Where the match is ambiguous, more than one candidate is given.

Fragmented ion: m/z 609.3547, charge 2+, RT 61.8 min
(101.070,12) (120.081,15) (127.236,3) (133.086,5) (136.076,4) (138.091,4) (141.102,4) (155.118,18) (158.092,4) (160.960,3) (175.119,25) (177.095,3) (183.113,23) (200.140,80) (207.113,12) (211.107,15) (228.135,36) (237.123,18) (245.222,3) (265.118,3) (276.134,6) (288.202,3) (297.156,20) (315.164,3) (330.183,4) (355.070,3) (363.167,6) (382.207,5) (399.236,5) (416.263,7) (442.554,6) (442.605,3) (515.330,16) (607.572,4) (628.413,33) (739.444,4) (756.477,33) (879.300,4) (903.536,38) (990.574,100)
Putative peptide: NLSFQLVQLR - 99%
Formula: C55H92N16O15 | Intensity explained: 78% | Backbone bonds with an ion: 8 of 9 | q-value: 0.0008 | Protein: Lipoprotein (HMPREF9195_01400, A0AA87NU38) | Neutral mass: 1216.695 Da | Residues the ladder does not order: N1-L2
Peaks accounted for: 101.070: imm Q, 120.081: imm F, 158.092: y1-NH3, 175.119: y1, 200.140: a2, 211.107: b2-NH3, 228.135: b2, 276.134: FQ internal, 288.202: y2, 297.156: b3-H2O, 315.164: b3, 363.167: SFQ internal, 399.236: y3-NH3, 416.263: y3, 515.330: y4, 628.413: y5, 739.444: y6-NH3, 756.477: y6, 903.536: y7, 990.574: y8

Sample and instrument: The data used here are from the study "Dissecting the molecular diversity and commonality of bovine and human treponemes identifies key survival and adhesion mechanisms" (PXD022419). The peptides come from proteins digested with trypsin. Data were collected on Q Exactive.